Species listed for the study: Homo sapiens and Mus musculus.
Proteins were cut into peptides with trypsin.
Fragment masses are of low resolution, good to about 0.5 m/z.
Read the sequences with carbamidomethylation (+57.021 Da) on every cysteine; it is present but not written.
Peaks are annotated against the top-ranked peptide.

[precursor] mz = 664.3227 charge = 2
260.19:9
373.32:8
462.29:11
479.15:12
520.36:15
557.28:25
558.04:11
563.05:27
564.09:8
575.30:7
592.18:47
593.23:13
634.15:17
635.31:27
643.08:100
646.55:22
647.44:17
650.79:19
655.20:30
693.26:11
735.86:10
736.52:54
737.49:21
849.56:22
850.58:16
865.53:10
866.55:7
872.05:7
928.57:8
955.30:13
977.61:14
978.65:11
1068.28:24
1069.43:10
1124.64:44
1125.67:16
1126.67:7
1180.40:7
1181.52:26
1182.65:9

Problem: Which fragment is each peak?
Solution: 260.19 (y2), 373.32 (y3), 520.36 (y4), 635.31 (y5), 736.52 (y6), 849.56 (y7), 977.61 (y8), 1124.64 (y9), 563.05 (y9^2), 479.15 (b3), 592.18 (b4), 693.26 (b5), 955.30 (b7), 1181.52 (b9), 575.30 (b4-17), 655.20 (parent-18^2), 593.23 (b4 iso1), 737.49 (y6 iso1), 978.65 (y8 iso1), 1125.67 (y9 iso1), 1182.65 (b9 iso1)

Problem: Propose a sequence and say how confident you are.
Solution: [Carbamyl]-CM[Oxidation]QLTDFILK
Probability: 90%

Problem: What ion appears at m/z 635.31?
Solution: m/z 635.31 is y5: the last 5 residues (DFILK), charge 1+.

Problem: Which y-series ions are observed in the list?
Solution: y2, y3, y4, y5, y6, y7, y8 and y9.

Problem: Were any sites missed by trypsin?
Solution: It has none.

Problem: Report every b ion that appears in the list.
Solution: b3, b4, b5, b7 and b9.